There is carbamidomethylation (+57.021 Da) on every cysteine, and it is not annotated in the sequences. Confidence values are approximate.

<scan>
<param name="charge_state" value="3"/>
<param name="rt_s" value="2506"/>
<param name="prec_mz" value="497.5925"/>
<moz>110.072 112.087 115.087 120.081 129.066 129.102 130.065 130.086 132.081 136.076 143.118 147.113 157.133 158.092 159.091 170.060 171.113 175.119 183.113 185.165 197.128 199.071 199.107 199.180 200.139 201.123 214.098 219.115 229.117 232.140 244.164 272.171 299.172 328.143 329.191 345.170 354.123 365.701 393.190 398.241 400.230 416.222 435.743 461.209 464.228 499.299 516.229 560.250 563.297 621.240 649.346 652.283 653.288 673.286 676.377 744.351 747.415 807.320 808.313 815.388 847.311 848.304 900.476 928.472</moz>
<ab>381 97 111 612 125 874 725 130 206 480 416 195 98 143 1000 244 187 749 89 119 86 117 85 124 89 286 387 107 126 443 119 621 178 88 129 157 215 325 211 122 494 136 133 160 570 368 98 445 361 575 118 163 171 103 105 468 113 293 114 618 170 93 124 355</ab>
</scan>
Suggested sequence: TREEIDALVAAM[Oxidation]R
Probability: 99%
Alternatives: n/a
Chemical formula: C61H107N19O22S
Calculated monoisotopic mass: 1489.7559 Da
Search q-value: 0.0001
Source protein: Probable glycine dehydrogenase (decarboxylating) subunit 1 (gcvPA, Q2RH48)
Protein positions: 428-440
Stretches of unproven order: T1-D6, A11-M12
Peak annotations:
175.119  y1 +R
393.190  y3 +AM[Oxidation]
464.228  y4 +A
563.297  y5 +V
676.377  y6 +L
747.415  y7 +A
744.351  b6
815.388  b7 +A
928.472  b8 +L
158.092  y1-NH3
329.191  y3-CH4SO
400.230  y4-CH4SO
499.299  y5-CH4SO
365.701  y7-NH3++
900.476  a8
112.087  Imm-R-NH3

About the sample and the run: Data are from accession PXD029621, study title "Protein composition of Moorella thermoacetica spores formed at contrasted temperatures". The origin of the sample is Moorella thermoacetica ATCC 39073. Conditions of this sample: strain: ATCC 39073; material: spores; treatment: sporulation at 55 °C; medium: meat liver agar; extract: total spore protein extract. The digesting enzyme was trypsin. Fragmentation: HCD; instrument: Exactive Plus.